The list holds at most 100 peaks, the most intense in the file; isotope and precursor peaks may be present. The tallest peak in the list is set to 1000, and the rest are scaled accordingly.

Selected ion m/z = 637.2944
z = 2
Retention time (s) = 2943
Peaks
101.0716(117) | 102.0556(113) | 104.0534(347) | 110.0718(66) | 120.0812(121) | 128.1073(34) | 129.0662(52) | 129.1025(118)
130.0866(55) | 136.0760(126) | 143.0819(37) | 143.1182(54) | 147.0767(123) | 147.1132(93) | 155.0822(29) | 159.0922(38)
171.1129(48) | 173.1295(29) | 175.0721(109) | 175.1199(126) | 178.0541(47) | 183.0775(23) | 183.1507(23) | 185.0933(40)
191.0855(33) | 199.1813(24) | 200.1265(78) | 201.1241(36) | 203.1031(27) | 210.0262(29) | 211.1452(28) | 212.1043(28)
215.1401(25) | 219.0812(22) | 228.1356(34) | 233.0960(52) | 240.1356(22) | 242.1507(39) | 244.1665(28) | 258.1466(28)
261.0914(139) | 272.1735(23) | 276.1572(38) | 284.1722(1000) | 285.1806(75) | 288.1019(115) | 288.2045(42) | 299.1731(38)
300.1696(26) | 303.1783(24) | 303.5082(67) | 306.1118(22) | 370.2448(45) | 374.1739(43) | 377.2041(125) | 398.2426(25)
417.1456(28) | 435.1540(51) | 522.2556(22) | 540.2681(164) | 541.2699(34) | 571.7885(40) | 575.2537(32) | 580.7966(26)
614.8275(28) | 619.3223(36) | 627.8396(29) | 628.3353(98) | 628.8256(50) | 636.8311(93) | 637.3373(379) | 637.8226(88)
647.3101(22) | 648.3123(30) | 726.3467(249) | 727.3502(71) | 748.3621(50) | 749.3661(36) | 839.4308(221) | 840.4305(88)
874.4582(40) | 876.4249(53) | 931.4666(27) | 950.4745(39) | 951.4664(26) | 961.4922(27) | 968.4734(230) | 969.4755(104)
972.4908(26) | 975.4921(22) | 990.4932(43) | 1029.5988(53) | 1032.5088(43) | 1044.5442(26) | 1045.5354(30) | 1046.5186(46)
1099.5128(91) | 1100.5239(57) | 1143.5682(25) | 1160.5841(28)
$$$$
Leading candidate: SSMELWYTEK (near certain)
Mods: none | Molecular formula: C57H84N12O19S | Calculated monoisotopic mass: 1272.5696 Da | Precursor mass error: +3.6 ppm | Protein: Polyamine aminopropyltransferase (speE, A0A3D9HTS3)
Explained peaks:
147.11	y1
276.16	y2
377.20	y3
540.27	y4
726.35	y5
839.43	y6
968.47	y7
1099.51	y8
175.07	b2
306.11	b3
435.15	b4
129.10	y1-H2O
130.09	y1-NH3
258.15	y2-H2O
522.26	y4-H2O
288.10	b3-H2O
417.15	b4-H2O
147.08	a2
374.17	internal MEL
102.06	imm(E)
104.05	imm(M)
136.08	imm(Y)
159.09	imm(W)
541.27	y4 M+1
727.35	y5 M+1
840.43	y6 M+1
969.48	y7 M+1
1100.52	y8 M+1

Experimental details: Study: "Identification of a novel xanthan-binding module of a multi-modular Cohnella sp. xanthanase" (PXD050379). The sample was prepared from Cohnella sp. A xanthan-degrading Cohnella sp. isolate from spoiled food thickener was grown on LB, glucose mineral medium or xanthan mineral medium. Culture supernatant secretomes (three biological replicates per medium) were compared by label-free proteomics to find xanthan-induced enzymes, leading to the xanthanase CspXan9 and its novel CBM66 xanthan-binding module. Cleavage enzyme: trypsin. Setup: Q Exactive HF, HCD.